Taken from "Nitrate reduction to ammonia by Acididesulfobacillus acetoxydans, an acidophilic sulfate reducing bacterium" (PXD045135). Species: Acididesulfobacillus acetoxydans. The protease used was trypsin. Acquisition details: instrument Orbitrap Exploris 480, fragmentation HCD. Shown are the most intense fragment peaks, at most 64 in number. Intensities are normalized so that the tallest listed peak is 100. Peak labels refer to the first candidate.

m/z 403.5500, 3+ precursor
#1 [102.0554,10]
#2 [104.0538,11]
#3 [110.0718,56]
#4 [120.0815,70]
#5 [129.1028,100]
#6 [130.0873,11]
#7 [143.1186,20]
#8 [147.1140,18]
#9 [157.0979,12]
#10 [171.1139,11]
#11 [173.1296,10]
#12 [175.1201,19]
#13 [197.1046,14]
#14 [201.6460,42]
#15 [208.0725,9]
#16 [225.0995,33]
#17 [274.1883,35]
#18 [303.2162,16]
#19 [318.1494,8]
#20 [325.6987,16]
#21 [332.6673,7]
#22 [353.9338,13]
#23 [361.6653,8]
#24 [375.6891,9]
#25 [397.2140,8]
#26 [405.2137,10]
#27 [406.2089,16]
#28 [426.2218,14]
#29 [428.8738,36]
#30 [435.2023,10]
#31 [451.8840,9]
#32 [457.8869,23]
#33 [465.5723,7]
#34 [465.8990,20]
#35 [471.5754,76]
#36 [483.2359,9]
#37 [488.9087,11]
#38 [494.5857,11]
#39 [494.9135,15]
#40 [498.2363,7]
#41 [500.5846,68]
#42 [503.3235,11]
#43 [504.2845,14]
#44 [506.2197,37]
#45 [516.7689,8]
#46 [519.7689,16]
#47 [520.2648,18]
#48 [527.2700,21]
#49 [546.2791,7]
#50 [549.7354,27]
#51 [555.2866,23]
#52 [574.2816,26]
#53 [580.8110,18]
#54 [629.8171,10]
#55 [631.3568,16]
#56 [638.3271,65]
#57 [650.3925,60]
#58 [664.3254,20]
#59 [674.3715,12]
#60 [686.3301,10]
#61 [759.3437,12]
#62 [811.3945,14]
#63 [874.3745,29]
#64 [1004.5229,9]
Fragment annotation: y1 175.1201; y3 426.2218; y4 527.2700; y5 664.3254; y5²⁺ 332.6673; y6 811.3945; y6²⁺ 406.2089; y9²⁺ 519.7689; y10²⁺ 555.2866; b2 171.1139; y10-H2O²⁺ 546.2791; a2 143.1186; H immonium 110.0718; F immonium 120.0815
Best match: VAGGIFHTHNR (very strong, 99%)
PTMs: none
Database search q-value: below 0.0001
Measured neutral mass: 1207.628 Da